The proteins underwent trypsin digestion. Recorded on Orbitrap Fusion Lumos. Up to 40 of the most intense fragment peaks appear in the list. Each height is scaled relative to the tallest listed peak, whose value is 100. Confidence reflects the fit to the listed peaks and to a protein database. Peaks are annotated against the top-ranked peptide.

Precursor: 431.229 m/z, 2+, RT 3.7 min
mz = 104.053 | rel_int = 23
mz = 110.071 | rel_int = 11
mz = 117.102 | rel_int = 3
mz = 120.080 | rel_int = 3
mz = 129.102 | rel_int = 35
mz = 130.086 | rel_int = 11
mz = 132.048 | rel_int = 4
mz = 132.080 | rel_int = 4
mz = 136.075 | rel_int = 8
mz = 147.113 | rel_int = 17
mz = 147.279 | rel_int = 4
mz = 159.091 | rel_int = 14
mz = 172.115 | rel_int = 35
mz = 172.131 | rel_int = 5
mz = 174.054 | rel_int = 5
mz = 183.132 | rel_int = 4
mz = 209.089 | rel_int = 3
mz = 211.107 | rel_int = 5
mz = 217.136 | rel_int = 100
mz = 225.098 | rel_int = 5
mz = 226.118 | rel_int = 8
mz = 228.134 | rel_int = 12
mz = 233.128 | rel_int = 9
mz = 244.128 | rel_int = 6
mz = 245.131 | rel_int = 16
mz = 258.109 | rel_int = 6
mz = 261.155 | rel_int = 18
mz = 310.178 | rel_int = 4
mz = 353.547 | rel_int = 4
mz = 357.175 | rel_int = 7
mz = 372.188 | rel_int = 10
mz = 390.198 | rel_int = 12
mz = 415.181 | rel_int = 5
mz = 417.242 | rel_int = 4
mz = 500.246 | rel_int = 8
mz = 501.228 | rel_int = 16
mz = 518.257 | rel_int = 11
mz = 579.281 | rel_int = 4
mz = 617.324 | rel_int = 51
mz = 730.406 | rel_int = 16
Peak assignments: 217.136 a2, 617.324 y5, 129.102 y1-H2O, 104.053 immonium M, 261.155 y2, 147.113 y1, 501.228 y4-NH3, 245.131 b2, 730.406 y6, 228.134 VQ internal, 390.198 y3, 518.257 y4, 130.086 y1-NH3, 372.188 y3-H2O, 500.246 y4-H2O, 357.175 VQE internal, 244.128 y2-NH3, 258.109 QE internal
Likeliest peptide: MIVQENK (confidence 99%)
Elemental formula: C36H64N10O12S; Monoisotopic mass: 860.4426 Da; Matched intensity: 72%; Order not shown by the fragments: none